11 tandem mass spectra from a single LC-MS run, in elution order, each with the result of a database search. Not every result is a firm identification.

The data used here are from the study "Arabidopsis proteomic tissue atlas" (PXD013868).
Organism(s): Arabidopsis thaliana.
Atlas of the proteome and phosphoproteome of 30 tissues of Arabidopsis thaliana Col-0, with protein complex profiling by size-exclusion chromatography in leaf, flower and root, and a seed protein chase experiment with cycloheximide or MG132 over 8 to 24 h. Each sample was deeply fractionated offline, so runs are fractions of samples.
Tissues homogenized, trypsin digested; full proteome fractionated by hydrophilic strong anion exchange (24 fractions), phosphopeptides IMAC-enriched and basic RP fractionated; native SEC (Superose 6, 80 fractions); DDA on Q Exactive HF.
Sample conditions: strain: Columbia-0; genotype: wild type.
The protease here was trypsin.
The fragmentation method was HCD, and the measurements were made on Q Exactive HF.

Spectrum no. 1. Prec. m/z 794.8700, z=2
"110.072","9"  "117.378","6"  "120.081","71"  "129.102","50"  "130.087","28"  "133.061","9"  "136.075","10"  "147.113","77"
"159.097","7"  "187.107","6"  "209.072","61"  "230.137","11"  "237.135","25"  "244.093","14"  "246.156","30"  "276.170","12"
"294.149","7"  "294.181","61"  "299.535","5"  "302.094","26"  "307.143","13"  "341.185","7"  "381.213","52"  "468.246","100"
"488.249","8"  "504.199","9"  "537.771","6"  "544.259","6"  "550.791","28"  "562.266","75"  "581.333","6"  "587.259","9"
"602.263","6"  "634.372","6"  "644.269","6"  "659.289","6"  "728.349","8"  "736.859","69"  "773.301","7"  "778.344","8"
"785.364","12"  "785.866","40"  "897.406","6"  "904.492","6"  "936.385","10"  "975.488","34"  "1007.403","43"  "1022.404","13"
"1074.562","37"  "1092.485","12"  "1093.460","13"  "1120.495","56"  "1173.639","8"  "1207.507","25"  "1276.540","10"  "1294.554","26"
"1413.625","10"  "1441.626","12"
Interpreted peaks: 147.113 -> y1; 294.181 -> y2; 381.213 -> y3; 468.246 -> y4; 581.333 -> y5; 550.791 -> y9^2; 736.859 -> y12^2; 244.093 -> b2; 644.269 -> b5; 773.301 -> b6; 936.385 -> b7; 1007.403 -> b8; 504.199 -> b8^2; 1120.495 -> b9; 1207.507 -> b10; 1294.554 -> b11; 1441.626 -> b12; 129.102 -> y1-H2O; 130.087 -> y1-NH3; 276.170 -> y2-H2O; 728.349 -> y12-NH3^2; 1276.540 -> b11-H2O; 1413.625 -> a12; 785.364 -> precursor-H2O^2; 785.866 -> precursor-NH3^2; 120.081 -> F immonium; 136.075 -> Y immonium
Best match: DQEDREYAISSFK selected as M+1 (0.99)
Mods: none
Monoisotopic mass: 1586.7213 Da
Matched intensity: 64%
Bonds covered: 11 of 12
Observed mass: 1587.725 Da (M+1 peak)

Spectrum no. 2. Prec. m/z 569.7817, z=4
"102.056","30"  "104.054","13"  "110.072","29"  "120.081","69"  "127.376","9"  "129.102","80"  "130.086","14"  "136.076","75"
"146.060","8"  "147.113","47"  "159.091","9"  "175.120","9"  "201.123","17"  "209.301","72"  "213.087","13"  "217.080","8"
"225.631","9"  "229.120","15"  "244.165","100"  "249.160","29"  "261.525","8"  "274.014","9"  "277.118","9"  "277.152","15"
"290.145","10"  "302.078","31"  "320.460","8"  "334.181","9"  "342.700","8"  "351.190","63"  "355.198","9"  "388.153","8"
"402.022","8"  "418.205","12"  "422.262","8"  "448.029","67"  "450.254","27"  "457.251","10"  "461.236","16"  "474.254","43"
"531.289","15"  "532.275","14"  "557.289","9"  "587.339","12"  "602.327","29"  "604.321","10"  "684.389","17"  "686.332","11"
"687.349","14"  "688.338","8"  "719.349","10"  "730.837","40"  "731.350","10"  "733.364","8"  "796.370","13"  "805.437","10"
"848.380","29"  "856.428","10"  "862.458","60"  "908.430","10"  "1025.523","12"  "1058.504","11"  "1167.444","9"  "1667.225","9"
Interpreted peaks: 147.113 -> y1; 244.165 -> y2; 474.254 -> y4; 587.339 -> y5; 684.389 -> y6; 342.700 -> y6^2; 687.349 -> y12^2; 557.289 -> b5; 686.332 -> b6; 730.837 -> b13^2; 796.370 -> b14^2; 129.102 -> y1-H2O; 130.086 -> y1-NH3; 355.198 -> y3-H2O; 229.120 -> y4-NH3^2; 334.181 -> y6-NH3^2; 102.056 -> E immonium; 104.054 -> M immonium
Best match: KIDEAETDDSLKDMPLTEPK selected as M+1 (0.90)
Mods: none
Monoisotopic mass: 2274.0937 Da
Matched intensity: 34%
Bonds covered: 9 of 19
Observed mass: 2275.098 Da (M+1 peak)

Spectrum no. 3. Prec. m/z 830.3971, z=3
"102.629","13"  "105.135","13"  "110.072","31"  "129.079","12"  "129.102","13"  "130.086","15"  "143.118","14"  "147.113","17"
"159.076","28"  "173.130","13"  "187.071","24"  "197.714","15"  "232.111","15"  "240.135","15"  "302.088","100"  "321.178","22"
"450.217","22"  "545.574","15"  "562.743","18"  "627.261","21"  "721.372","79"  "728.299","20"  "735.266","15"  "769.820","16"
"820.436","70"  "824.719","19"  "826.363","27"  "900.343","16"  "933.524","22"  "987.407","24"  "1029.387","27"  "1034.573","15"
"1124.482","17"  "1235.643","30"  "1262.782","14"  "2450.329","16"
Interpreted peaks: 147.113 -> y1; 321.178 -> y3; 450.217 -> y4; 721.372 -> y7; 820.436 -> y8; 933.524 -> y9; 1034.573 -> y10; 1235.643 -> y12; 187.071 -> b2; 987.407 -> b9; 1124.482 -> b10; 562.743 -> b10^2; 627.261 -> b11^2; 129.102 -> y1-H2O; 130.086 -> y1-NH3; 769.820 -> b14-NH3^2; 826.363 -> b15-NH3^2; 159.076 -> a2; 110.072 -> H immonium
Best match: DAESFHNSVHESNTLVTGLESSK selected as M+1 (0.98)
Mods: none
Monoisotopic mass: 2487.1514 Da
Matched intensity: 59%
Bonds covered: 11 of 22
Observed mass: 2488.169 Da (M+1 peak)

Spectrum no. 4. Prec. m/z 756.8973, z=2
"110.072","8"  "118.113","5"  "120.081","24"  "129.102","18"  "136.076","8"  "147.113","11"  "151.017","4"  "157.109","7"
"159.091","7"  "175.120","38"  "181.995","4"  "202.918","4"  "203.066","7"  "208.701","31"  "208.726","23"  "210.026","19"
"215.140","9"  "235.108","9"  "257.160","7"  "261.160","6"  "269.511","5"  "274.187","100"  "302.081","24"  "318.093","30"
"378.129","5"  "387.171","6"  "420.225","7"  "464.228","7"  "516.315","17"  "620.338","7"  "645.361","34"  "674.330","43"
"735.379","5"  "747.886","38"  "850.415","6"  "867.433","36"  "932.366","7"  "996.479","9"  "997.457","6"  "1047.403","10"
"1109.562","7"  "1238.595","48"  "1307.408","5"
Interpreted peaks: 175.120 -> y1; 274.187 -> y2; 516.315 -> y4; 645.361 -> y5; 867.433 -> b7; 996.479 -> b8; 1109.562 -> b9; 1238.595 -> b10; 157.109 -> y1-H2O; 257.160 -> y2-NH3; 735.379 -> b6-NH3; 850.415 -> b7-NH3; 747.886 -> precursor-NH3^2; 136.076 -> Y immonium
Best match: RIGVYYDEIEVR selected as M+1 (0.85)
Mods: none
Monoisotopic mass: 1510.7780 Da
Matched intensity: 51%
Bonds covered: 5 of 11
Observed mass: 1511.780 Da (M+1 peak)

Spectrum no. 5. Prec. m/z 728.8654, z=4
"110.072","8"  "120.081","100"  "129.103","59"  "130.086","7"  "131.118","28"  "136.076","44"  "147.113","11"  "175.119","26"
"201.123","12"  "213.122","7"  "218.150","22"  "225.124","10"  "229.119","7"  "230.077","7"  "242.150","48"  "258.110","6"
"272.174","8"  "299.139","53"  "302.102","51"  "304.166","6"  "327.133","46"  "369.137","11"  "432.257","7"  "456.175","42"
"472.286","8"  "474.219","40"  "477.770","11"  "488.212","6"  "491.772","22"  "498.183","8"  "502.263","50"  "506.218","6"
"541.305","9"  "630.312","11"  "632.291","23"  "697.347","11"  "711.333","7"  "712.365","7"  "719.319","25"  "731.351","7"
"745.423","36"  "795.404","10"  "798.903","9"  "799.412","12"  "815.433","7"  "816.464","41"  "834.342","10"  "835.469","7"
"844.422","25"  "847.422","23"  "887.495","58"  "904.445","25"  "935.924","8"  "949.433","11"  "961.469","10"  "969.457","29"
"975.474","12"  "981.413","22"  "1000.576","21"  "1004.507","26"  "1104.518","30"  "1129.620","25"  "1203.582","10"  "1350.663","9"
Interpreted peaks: 175.119 -> y1; 272.174 -> y2; 472.286 -> y4; 949.433 -> y8; 798.903 -> y13^2; 847.422 -> y14^2; 1004.507 -> y17^2; 242.150 -> b2; 904.445 -> b7; 815.433 -> y14-CH4SO^2; 225.124 -> b2-NH3; 110.072 -> H immonium; 120.081 -> F immonium; 136.076 -> Y immonium
Best match: LQEEQYLSINPHFLHLQSM[Oxidation]DTVPR selected as M+1 (0.85) / LQEEQ[Deamidated]YLSINPHFLHLQSM[Oxidation]DTVPR (0.05)
Mods: oxidation on M19
Monoisotopic mass: 2910.4334 Da
Matched intensity: 26%
Bonds covered: 8 of 23
Observed mass: 2911.432 Da (M+1 peak)

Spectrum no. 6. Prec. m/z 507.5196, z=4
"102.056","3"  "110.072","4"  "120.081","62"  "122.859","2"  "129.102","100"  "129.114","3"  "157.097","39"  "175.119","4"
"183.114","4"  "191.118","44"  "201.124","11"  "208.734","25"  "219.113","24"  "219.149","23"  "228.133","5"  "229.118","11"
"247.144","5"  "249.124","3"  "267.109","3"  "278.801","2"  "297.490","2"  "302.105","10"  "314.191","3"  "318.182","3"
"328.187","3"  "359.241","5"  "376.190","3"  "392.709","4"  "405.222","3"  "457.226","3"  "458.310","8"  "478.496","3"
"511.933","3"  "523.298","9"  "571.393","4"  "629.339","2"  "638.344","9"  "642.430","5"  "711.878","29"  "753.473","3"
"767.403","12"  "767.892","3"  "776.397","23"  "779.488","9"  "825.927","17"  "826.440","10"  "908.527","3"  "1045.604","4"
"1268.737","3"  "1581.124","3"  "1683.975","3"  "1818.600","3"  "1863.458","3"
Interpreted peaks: 175.119 -> y1; 359.241 -> y3; 458.310 -> y4; 571.393 -> y5; 642.430 -> y6; 779.488 -> y7; 908.527 -> y8; 523.298 -> y9^2; 638.344 -> y11^2; 711.878 -> y12^2; 776.397 -> y13^2; 825.927 -> y14^2; 157.097 -> b2; 228.133 -> b3; 629.339 -> y11-H2O^2; 767.892 -> y13-NH3^2; 129.102 -> a2; 191.118 -> int AF-CO; 201.124 -> int VE-CO; 219.113 -> int AF; 219.149 -> int FV-CO; 229.118 -> int VE; 247.144 -> int FV; 249.124 -> int FT; 267.109 -> int EH; 318.182 -> int VAF; 102.056 -> E immonium; 110.072 -> H immonium; 120.081 -> F immonium; 129.114 -> R immonium
Best match: GVAFVEFTEHEHALVALR selected as M+2 (0.99)
Mods: none
Monoisotopic mass: 2024.0480 Da
Matched intensity: 81%
Bonds covered: 14 of 17
Observed mass: 2026.049 Da (M+2 peak)

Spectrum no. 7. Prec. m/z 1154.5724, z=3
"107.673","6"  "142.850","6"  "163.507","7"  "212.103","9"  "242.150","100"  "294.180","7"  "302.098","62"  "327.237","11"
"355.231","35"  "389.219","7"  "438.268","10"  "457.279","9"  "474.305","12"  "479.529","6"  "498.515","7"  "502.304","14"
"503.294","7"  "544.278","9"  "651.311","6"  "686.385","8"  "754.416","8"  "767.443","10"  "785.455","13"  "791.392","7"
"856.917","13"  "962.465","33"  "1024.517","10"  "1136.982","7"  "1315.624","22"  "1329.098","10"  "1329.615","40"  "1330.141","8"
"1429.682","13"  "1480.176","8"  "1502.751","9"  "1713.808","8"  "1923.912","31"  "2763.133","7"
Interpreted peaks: 294.180 -> y2; 544.278 -> y4; 1024.517 -> y8; 1315.624 -> y10; 856.917 -> y14^2; 1923.912 -> y16; 962.465 -> y16^2; 1329.615 -> y23^2; 1429.682 -> y25^2; 1480.176 -> y26^2; 242.150 -> b3; 355.231 -> b4; 502.304 -> b5; 686.385 -> b7-H2O; 785.455 -> b8-H2O; 327.237 -> a4; 474.305 -> a5; 212.103 -> int PN; 302.098 -> int N[Deamidated]DA
Best match: GALLFTTVGN[Deamidated]DATFQPNPNSVYQTEHLSYFK selected as M+1 (0.60) / GALLFTTVGNDATFQ[Deamidated]PNPNSVYQTEHLSYFK selected as M+1 (0.15) / GALLFTTVGNDATFQPNPNSVYQTEHLSYFK selected as M+2 (0.10)
Observed mass: 3460.695 Da (M+1 peak)

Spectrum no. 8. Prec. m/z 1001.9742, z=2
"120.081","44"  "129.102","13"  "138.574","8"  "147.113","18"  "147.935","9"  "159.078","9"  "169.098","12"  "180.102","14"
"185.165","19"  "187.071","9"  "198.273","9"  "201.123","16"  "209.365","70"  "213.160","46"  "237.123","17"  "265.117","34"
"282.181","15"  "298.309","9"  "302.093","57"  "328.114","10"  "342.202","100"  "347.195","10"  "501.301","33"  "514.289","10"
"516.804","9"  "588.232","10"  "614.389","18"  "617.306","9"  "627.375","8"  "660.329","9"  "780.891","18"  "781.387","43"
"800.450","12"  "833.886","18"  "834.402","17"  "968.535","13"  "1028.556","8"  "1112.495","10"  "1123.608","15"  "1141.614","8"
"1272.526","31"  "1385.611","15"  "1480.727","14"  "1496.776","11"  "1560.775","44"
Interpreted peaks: 147.113 -> y1; 347.195 -> y3; 1112.495 -> y9; 1272.526 -> y10; 1385.611 -> y11; 265.117 -> b2; 129.102 -> y1-H2O; 237.123 -> a2; 282.181 -> int PAL; 120.081 -> F immonium
Best match: TYAPALLC[Carbamidomethyl]FC[Carbamidomethyl]DTLEAEK selected as M+1 (0.50) / TYAPALLC[Carbamidomethyl]FC[Carbamidomethyl]ESLEAEK selected as M+1 (0.35)
Observed mass: 2001.934 Da (M+1 peak)

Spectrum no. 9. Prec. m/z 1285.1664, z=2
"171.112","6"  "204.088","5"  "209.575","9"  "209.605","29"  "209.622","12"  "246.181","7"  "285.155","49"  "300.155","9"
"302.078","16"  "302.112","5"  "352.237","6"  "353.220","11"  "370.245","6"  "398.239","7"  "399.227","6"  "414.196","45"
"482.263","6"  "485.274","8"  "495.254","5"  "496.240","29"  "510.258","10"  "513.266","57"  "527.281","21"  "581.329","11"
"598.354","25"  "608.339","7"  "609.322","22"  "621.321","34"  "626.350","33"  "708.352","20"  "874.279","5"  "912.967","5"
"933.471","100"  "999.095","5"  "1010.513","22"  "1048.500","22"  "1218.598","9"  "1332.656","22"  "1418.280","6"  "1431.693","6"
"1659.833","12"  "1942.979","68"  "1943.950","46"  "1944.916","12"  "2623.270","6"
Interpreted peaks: 246.181 -> y2; 621.321 -> y5; 708.352 -> y6; 933.471 -> y8; 1048.500 -> y9; 1218.598 -> y11; 1332.656 -> y12; 1431.693 -> y13; 1659.833 -> y15; 1942.979 -> y18; 285.155 -> b3; 398.239 -> b4; 527.281 -> b5; 626.350 -> b6; 510.258 -> b5-NH3; 608.339 -> b6-H2O; 609.322 -> b6-NH3; 370.245 -> a4; 598.354 -> a6; 171.112 -> int GI; 300.155 -> int GIE; 414.196 -> int NGIE
Best match: INGIEVPSVDLVNGLDPQSPYDVK selected as M+1 (0.99)
Mods: none
Monoisotopic mass: 2567.3119 Da
Matched intensity: 63%
Bonds covered: 13 of 23
Observed mass: 2568.318 Da (M+1 peak)

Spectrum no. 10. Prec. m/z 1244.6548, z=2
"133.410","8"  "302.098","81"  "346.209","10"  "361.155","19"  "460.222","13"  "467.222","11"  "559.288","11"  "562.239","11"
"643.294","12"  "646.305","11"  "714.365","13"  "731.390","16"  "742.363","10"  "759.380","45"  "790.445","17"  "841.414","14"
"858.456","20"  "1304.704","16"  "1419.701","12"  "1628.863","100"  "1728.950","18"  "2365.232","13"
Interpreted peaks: 467.222 -> y3; 790.445 -> y6; 1628.863 -> y14; 759.380 -> b6; 858.456 -> b7; 643.294 -> b5-NH3; 742.363 -> b6-NH3; 841.414 -> b7-NH3; 731.390 -> a6; 361.155 -> int VM[Oxidation]N; 460.222 -> int VM[Oxidation]NV
Best match: LWVM[Oxidation]NVVPIDSPDTLPIIYER selected as M+2 (0.45) / LW[Oxidation]VMNVVPIDSPDTLPIIYER selected as M+2 (0.10)
Observed mass: 2487.295 Da (M+2 peak)

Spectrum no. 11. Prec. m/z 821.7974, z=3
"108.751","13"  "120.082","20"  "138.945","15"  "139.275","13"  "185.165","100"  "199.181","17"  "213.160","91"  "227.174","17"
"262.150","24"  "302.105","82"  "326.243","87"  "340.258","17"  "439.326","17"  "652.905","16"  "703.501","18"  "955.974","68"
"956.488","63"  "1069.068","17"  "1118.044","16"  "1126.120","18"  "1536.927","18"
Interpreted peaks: 262.150 -> y2; 955.974 -> y17^2; 1069.068 -> y19^2; 213.160 -> b2; 326.243 -> b3; 439.326 -> b4; 185.165 -> a2; 199.181 -> int LL-CO; 227.174 -> int LL; 340.258 -> int LLL; 120.082 -> F immonium
Best match: LVLLLPVDHPLVSDFNLVTDSR selected as M+1 (0.60)
Observed mass: 2462.370 Da (M+1 peak)